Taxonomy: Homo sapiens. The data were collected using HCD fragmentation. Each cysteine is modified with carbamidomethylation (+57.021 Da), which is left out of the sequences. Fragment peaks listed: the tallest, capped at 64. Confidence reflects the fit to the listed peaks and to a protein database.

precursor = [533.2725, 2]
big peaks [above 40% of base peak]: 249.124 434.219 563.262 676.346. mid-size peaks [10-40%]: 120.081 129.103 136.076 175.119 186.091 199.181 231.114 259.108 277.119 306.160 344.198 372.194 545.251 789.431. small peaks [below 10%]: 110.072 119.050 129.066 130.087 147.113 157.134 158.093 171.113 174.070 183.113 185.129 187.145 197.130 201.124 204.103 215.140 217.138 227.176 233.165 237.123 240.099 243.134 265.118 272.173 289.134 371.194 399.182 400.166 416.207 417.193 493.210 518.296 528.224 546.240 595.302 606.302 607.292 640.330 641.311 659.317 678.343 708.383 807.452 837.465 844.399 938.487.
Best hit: EFILEQMR, secure
Monoisotopic mass: 1064.5325 Da
Mass error: -1.9 ppm
Share of listed intensity explained: 72%
Backbone bonds with an ion: 6 of 7
Protein: 26S proteasome non-ATPase regulatory subunit 12 (PSMD12, O00232)
Protein positions: 184-191
Organism: Homo sapiens
Neutral mass: 1064.530 Da
Order not shown by the fragments: E1-F2
Ions assigned:
- 175.119: y1
- 306.160: y2
- 434.219: y3
- 563.262: y4
- 676.346: y5
- 789.431: y6
- 277.119: b2
- 158.093: y1-NH3
- 289.134: y2-NH3
- 416.207: y3-H2O
- 417.193: y3-NH3
- 545.251: y4-H2O
- 546.240: y4-NH3
- 659.317: y5-NH3
- 259.108: b2-H2O
- 372.194: b3-H2O
- 249.124: a2
- 199.181: internal IL-CO
- 215.140: internal LE-CO
- 227.176: internal IL
- 243.134: internal LE
- 371.194: internal LEQ
- 120.081: imm(F)